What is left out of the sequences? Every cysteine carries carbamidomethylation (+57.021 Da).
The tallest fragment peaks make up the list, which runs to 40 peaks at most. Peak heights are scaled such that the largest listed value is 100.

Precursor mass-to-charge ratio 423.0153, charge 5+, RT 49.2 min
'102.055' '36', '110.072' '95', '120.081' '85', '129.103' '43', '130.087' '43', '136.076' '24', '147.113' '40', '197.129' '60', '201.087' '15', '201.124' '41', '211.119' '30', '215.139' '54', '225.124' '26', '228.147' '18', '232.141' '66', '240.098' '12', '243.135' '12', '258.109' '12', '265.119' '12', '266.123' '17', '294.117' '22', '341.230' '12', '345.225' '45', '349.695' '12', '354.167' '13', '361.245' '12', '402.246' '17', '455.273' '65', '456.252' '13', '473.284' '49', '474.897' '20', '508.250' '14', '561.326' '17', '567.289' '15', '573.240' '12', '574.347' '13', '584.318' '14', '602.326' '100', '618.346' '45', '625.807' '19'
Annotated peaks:
m/z 147.113: y1
m/z 361.245: y3
m/z 561.326: y5
m/z 349.695: y6^2+
m/z 474.897: y12^3+
m/z 228.147: b2
m/z 341.230: b3
m/z 455.273: b4
m/z 625.807: b11^2+
m/z 129.103: y1-H2O
m/z 130.087: y1-NH3
m/z 211.119: b2-NH3
m/z 102.055: E immonium
m/z 110.072: H immonium
m/z 120.081: F immonium
m/z 136.076: Y immonium
Possible identities:
  ARLNFSHGTHEYHAETIK, probability 99%
PTMs: none
Formula: C93H139N29O28
Protein: Pyruvate kinase PKM (PKM, P14618)
Species: Homo sapiens

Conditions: Species sampled: Homo sapiens. Conditions of this sample: material: stimulated saliva; extract: LysC and trypsin digest; method: nano-LC C18 reversed phase, Q Exactive HF, top12 DDA HCD. Acquired with HCD fragmentation.